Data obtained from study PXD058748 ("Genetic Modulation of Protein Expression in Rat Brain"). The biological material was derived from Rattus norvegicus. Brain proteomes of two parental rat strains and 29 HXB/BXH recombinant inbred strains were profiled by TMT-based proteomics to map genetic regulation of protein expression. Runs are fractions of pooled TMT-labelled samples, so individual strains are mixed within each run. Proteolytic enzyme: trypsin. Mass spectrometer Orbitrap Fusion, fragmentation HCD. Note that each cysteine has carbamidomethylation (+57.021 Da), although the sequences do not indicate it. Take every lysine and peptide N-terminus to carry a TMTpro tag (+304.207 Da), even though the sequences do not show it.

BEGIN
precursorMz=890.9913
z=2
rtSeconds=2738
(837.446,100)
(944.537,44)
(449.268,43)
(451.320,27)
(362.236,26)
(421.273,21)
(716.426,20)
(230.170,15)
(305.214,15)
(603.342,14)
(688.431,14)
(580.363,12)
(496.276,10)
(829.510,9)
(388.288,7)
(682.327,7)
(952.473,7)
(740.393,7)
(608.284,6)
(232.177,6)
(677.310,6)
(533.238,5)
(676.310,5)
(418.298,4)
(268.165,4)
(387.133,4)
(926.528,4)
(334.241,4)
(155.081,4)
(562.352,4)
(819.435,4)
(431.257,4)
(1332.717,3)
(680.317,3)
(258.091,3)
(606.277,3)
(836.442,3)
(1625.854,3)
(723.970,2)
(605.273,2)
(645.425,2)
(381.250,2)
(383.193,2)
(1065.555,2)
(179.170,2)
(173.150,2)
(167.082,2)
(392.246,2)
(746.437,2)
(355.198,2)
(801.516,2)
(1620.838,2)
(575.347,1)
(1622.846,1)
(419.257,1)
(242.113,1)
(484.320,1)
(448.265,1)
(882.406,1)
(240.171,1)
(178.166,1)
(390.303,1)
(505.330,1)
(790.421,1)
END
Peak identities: 155.081 = int PG | 242.113 = int SPG | 258.091 = int PC | 268.165 = int PGL | 305.214 = intact tag | 334.241 = a1 | 355.198 = int SPGL | 362.236 = b1 | 381.250 = int PGLL | 387.133 = int PCE | 421.273 = a2 | 431.257 = b2-H2O | 449.268 = b2 | 451.320 = y1 | 496.276 = int PGLLD | 562.352 = y2-H2O | 575.347 = a4 | 580.363 = y2 | 603.342 = b4 | 688.431 = a5 | 716.426 = b5 | 740.393 = y3 | 801.516 = a6 | 819.435 = y4-H2O | 829.510 = b6 | 837.446 = y4 | 926.528 = b7-H2O | 944.537 = b7 | 952.473 = y5 | 1065.555 = y6 | 1332.717 = y9
Proposed sequence: GSPGLLDPCEK (prob. 0.99)
Chemical formula: C65[13C]14H131N15[15N]4O24S
Theoretical neutral mass: 1779.9686 Da
Error: -0.3 ppm
Intensity explained: 80%
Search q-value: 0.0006
Protein's organism: Rattus norvegicus